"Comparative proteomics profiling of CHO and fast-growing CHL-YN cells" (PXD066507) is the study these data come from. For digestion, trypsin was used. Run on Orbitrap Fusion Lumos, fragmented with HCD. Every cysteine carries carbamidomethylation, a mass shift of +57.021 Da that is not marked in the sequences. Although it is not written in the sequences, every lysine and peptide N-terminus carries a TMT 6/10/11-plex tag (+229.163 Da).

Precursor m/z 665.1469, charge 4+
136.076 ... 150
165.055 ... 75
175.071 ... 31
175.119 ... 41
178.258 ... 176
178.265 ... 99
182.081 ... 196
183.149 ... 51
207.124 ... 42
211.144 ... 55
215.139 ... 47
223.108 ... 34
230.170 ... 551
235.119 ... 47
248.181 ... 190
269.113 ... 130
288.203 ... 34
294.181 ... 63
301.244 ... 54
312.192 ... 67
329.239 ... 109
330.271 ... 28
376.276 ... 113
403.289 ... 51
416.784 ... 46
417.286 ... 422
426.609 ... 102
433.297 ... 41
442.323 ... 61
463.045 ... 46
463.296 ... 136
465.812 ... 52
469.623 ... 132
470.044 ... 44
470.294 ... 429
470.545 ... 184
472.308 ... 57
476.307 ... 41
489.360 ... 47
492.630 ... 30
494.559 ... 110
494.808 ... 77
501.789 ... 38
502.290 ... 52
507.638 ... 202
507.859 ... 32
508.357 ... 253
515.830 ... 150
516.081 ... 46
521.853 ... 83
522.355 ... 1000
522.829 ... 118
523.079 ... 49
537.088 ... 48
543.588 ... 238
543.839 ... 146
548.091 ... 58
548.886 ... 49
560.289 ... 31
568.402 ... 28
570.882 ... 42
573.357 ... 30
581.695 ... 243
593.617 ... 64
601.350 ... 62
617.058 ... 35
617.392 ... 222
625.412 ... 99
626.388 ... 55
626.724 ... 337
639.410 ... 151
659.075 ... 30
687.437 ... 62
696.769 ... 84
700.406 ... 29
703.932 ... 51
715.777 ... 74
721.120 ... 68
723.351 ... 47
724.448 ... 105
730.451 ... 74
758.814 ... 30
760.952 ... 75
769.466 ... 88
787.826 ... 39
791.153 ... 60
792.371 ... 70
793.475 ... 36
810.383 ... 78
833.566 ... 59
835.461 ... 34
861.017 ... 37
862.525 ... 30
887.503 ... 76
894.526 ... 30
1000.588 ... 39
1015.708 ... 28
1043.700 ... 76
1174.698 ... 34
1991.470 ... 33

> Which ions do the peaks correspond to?
136.076 is Y immonium, 182.081 is y1, 230.170 is cleaved tag, 269.113 is y2, 294.181 is int. PLT-H2O, 301.244 is a1, 312.192 is int. PLT, 329.239 is b1, 417.286 is b3++, 426.609 is b7+++, 465.812 is b4++, 469.623 is b8+++, 476.307 is b2, 507.638 is b9+++, 522.355 is b5++, 568.402 is int. KPL, 570.882 is b6++, 601.350 is int. ENK, 626.724 is b10+++, 639.410 is b7++, 659.075 is b11+++, 696.769 is b12+++, 703.932 is b8++, 730.451 is b13+++, 760.952 is b9++, 833.566 is b3, 835.461 is int. PHENK, 1015.708 is a5, 1043.700 is b5

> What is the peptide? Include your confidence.
VFKPLPHENKPLTLSSY - confident, 99%

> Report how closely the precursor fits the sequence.
Using the theoretical m/z of 665.1463, one obtains an error of +0.9 ppm.

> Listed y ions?
y1 and y2.

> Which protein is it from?
Cystatin-B (Cstb, G3IKQ6), residues 69 to 85.